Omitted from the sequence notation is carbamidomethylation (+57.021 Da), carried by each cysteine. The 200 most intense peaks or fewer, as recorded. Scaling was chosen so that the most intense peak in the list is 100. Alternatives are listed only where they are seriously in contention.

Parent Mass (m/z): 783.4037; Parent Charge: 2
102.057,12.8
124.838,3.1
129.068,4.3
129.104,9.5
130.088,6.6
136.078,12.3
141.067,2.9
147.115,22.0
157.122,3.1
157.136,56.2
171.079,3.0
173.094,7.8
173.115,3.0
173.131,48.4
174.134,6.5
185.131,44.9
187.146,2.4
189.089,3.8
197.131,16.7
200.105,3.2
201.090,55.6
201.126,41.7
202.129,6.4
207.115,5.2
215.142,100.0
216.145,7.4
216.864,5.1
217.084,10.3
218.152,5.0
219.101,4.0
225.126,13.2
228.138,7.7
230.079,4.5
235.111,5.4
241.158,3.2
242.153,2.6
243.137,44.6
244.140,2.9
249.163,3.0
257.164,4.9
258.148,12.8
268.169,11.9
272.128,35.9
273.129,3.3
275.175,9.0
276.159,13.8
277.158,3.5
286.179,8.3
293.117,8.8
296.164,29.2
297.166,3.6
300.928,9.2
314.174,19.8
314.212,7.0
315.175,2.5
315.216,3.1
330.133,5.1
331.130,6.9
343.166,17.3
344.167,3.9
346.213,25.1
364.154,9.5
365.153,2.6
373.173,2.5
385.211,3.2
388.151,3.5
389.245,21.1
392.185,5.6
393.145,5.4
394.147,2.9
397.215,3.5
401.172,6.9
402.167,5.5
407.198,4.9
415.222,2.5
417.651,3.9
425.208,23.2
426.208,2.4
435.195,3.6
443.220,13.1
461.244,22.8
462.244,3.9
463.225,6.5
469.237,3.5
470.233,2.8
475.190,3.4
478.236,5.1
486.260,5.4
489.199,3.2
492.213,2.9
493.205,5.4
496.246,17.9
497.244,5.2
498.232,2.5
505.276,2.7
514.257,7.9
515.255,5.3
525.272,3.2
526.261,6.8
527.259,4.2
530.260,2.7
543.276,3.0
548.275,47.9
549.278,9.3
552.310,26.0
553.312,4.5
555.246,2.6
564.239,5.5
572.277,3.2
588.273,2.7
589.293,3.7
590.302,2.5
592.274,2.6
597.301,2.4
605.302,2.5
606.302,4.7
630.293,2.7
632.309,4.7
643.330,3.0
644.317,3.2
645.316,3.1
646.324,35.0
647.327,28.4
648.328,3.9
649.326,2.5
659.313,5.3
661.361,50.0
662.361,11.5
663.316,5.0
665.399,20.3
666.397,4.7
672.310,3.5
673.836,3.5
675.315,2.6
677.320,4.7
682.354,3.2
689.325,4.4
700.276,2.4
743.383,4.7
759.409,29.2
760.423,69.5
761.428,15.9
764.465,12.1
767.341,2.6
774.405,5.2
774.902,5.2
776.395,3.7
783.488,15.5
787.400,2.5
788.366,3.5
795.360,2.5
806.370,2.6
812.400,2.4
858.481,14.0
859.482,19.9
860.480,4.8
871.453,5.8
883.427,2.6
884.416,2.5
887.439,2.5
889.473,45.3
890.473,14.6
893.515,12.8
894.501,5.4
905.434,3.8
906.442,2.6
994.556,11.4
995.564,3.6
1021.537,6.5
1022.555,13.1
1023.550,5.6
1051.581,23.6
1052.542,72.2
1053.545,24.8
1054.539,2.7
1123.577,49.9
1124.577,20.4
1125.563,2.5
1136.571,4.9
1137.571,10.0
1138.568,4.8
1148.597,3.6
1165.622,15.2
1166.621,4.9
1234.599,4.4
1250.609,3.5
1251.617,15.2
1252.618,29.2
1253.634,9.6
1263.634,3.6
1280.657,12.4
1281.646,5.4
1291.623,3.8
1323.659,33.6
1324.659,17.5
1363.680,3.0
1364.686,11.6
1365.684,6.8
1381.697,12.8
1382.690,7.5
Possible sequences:
  EIAEAYEVLSDAQK | strong, 90%
Formula: C68H108N16O26 | Matched intensity: 57% | Cleavages seen: 12 of 13 | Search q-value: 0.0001 | Organism: Carnobacterium maltaromaticum | Observed mass: 1564.793 Da | Residues whose order the peaks leave open: E1-I2
Fragment matches:
- a1+, 102.057
- y1-H2O+, 129.104
- y1-NH3+, 130.088
- imm Y, 136.078
- y1+, 147.115
- internal AE-CO, 173.094
- internal LS-CO, 173.131
- internal LS-CO isotope, 174.134
- internal AQ, 200.105
- internal AE, 201.090
- internal LS, 201.126
- internal LS isotope, 202.129
- internal AY-CO, 207.115
- a2+, 215.142
- a2+ isotope, 216.145
- b2-H2O+, 225.126
- internal AY, 235.111
- b2+, 243.137
- b2+ isotope, 244.140
- y2-H2O+, 257.164
- y2-NH3+, 258.148
- internal AEA, 272.128
- internal AEA isotope, 273.129
- y2+, 275.175
- a3+, 286.179
- internal YE, 293.117
- b3-H2O+, 296.164
- b3-H2O+ isotope, 297.166
- b3+, 314.174
- b3+ isotope, 315.175
- y3+, 346.213
- internal EAY, 364.154
- internal IAEA, 385.211
- internal YEV, 392.185
- internal SDAQ, 402.167
- a4+, 415.222
- b4-H2O+, 425.208
- b4-H2O+ isotope, 426.208
- internal AEAY, 435.195
- b4+, 443.220
- y4+, 461.244
- y4+ isotope, 462.244
- internal AYEV, 463.225
- a5+, 486.260
- b5-H2O+, 496.246
- internal YEVL, 505.276
- b5+, 514.257
- y5-H2O+, 530.260
- y5+, 548.275
- y5+ isotope, 549.278
- a6+, 649.326
- b6-H2O+, 659.313
- y6+, 661.361
- y6+ isotope, 662.361
- b6+, 677.320
- y7+, 760.423
- y7+ isotope, 761.428
- b7+, 806.370
- y8+, 889.473
- y8+ isotope, 890.473
- b8+, 905.434
- b8+ isotope, 906.442
- y9+, 1052.542
- y9+ isotope, 1053.545
- y10+, 1123.577
- y10+ isotope, 1124.577
- y11+, 1252.618
- a12+, 1263.634
- b12+, 1291.623
- y12+, 1323.659
- y12+ isotope, 1324.659
Another precursor seems to contribute: ALTDNGTEVLYLEK/2 at m/z 783.41, with b2+ 185.131, y2+ 276.159, y3+ 389.245, b5+ 515.255, y4+ 552.310, b6+ 572.277, y5+ 665.399, y6+ 764.465, y7+ 893.515, y8+ 994.556, y9+ 1051.581, y10+ 1165.622, y11+ 1280.657, y12+ 1381.697

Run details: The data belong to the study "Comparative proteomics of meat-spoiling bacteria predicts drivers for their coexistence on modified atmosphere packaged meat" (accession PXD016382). Sample details: material: bacterial cells; medium: meat simulation medium; time: exponential growth phase. Enzyme: trypsin. The fragmentation method was HCD, and the measurements were made on Q Exactive HF-X.